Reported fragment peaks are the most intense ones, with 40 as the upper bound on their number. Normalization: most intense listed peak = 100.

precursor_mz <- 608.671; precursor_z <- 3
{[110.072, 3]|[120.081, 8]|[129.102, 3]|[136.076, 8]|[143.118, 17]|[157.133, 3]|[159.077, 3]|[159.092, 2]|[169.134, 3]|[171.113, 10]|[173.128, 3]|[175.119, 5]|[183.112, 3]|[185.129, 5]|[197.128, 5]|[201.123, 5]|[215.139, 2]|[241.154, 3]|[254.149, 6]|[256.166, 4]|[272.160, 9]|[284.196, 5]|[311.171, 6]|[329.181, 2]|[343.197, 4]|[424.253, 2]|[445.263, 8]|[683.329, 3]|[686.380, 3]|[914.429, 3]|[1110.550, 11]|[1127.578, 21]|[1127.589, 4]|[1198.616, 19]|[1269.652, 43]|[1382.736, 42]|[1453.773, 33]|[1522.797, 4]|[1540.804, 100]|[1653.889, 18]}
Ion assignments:
mz,ion
143.118,a(2)+
157.133,int AL-CO
159.077,int SA
169.134,int PV-CO
171.113,b(2)+
173.128,int IS-CO
175.119,y(1)+
183.112,int IS-H2O
185.129,int AL
197.128,int PV
201.123,int IS
254.149,int ISA-H2O
256.166,int ALA
272.160,int ISA
284.196,b(3)+
343.197,int SALA
424.253,b(5)-H2O+
445.263,y(3)+
914.429,y(7)-NH3+
1110.550,y(9)-NH3+
1127.578,y(9)+
1198.616,y(10)+
1269.652,y(11)+
1382.736,y(12)+
1453.773,y(13)+
1522.797,y(14)-H2O+
1540.804,y(14)+
1653.889,y(15)+
Sequence: GLISALAAPVLEEDRNR, 99%
Modifications: none | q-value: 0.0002 | Protein's organism: Danio rerio

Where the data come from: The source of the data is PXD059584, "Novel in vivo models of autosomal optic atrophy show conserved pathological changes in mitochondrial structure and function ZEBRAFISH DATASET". The origin of the sample is Danio rerio. The sample: material: larval heads. Proteins were cut into peptides with trypsin. Note that the instrument was Q Exactive. These are deconvoluted peaks, so an ion of higher charge, the precursor included, can appear at its 1+ m/z.